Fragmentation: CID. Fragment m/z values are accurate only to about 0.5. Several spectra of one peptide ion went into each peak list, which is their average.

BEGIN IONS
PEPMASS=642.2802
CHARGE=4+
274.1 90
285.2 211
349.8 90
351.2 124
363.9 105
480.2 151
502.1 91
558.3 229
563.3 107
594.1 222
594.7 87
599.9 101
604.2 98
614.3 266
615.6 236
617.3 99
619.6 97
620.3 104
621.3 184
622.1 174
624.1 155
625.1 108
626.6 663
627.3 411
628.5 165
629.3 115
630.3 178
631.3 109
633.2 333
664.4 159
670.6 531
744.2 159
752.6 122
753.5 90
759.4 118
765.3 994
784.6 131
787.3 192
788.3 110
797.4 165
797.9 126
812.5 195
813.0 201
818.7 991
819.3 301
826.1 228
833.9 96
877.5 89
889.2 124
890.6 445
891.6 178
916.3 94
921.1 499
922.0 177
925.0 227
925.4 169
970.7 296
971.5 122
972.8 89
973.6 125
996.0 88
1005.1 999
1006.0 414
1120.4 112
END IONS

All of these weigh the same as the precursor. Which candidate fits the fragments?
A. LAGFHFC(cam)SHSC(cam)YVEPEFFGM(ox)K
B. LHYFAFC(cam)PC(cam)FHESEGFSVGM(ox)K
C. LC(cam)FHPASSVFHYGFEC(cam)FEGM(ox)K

C, peptide LC(cam)FHPASSVFHYGFEC(cam)FEGM(ox)K.

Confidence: confident, 99%
Explained peaks:
1005.1 → y17++
765.3 → y19+++
818.7 → y20+++
670.6 → y17+++
921.1 → y15++
890.6 → b15++
627.3 → y5
970.7 → b16++
558.3 → b4
826.1 → b14++
787.3 → y6
480.2 → y4
784.6 → y12++
351.2 → y3
752.6 → b13++
1120.4 → y9
788.3 → y6 iso1
363.9 → b6++
833.9 → y13++
916.3 → y7
274.1 → b2
877.5 → y14++